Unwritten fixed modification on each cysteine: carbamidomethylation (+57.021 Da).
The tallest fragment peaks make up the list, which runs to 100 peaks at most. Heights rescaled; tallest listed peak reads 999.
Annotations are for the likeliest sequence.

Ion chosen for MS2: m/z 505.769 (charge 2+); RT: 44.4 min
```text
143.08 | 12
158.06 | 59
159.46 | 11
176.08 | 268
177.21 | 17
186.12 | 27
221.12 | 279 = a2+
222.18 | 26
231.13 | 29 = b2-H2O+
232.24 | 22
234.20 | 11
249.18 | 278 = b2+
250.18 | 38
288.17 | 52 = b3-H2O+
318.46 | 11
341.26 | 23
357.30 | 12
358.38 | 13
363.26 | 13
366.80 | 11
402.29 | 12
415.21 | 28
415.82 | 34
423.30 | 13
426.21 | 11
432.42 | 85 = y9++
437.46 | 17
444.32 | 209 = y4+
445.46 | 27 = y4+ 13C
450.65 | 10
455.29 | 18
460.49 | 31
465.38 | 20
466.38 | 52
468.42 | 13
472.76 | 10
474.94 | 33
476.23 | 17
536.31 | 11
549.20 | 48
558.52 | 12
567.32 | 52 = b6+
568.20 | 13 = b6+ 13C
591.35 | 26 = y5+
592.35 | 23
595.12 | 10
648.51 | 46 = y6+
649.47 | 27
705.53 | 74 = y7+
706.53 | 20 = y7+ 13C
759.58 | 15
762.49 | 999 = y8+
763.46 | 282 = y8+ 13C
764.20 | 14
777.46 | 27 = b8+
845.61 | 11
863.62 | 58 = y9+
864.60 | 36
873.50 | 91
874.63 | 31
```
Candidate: FTGGGFPLSK
Confidence: 0.99
Lower-ranked matches: none found
Calculated mass: 1009.5233 Da
Explained intensity: 68%
Bond coverage: 7 of 9
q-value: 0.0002
Order taken from the database: P7-L8, S9-K10

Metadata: The sample comes from Sus scrofa domesticus. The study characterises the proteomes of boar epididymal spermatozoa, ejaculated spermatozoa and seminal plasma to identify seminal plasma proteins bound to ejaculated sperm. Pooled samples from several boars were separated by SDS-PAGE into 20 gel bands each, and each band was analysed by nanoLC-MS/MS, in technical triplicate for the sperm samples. The proteins had been digested by trypsin. Instrument and fragmentation method: LTQ Orbitrap Velos, CID. The fragment scans are low resolution (about ±0.5 m/z).